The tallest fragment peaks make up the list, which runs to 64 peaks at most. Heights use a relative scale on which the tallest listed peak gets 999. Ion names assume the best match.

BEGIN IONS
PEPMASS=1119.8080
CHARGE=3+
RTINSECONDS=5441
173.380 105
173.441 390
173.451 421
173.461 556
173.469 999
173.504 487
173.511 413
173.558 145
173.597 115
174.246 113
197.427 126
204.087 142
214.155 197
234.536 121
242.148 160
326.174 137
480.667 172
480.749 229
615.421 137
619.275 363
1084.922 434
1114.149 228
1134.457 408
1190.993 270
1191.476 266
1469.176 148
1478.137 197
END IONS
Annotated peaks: 1084.922 is y19²⁺ | 1134.457 is y20²⁺ | 619.275 is y5 | 1190.993 is y21²⁺ | 1114.149 is precursor-NH3³⁺ | 1478.137 is y27²⁺ | 214.155 is a2 | 242.148 is b2
First choice: QIC[Carboxymethyl]PYGSGIIVGPDDSAVDMDEC[Carboxymethyl]KEPDVC[Carboxymethyl]K, 0.60

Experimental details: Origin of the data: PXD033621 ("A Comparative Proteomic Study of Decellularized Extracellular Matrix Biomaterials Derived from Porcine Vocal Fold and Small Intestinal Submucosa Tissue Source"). The biological material was derived from Sus scrofa. Recorded for this sample: material: vocal fold; treatment: decellularized. Cleavage enzyme: trypsin. Instrument: Orbitrap Fusion.